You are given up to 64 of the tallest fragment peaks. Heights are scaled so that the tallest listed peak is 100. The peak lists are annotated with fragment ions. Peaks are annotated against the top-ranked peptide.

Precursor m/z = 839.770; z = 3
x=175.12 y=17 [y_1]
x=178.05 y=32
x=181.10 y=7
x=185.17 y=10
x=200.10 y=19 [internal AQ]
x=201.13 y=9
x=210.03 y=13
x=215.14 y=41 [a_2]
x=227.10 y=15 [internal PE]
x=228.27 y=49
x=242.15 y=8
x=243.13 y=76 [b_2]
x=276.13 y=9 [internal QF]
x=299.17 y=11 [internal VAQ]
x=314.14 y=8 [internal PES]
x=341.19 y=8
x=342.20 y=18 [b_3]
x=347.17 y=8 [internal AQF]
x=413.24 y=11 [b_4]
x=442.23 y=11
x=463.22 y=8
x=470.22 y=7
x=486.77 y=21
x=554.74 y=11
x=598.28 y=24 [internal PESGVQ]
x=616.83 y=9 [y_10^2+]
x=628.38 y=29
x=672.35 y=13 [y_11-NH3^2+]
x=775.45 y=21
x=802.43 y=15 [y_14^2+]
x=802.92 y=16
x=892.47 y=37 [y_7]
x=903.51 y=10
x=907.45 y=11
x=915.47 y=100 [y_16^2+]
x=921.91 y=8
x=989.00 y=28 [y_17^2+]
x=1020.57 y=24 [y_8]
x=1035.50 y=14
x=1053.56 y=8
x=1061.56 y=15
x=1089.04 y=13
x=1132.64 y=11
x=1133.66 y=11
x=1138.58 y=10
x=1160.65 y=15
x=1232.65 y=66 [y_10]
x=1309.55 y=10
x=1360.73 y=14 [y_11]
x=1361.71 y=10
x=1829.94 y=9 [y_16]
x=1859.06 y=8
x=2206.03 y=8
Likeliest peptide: LEVAQFPESGVQPDKPC(+57.02)TFLVR
Chance of being right: 99%
Alternative assignments: none close
Molecular formula: C113H177N29O34S; Calculated mass: 2516.2733 Da; Share of listed intensity explained: 58%; Cleavages seen: 11 of 21; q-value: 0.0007; Order taken from the database: L1-E2, P7-E8, S9-V11, P13-D14, P16-V21

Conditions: Sample species: Temnothorax nylanderi. Digest: trypsin. Fragment spectra were generated by HCD and measured on Q Exactive HF.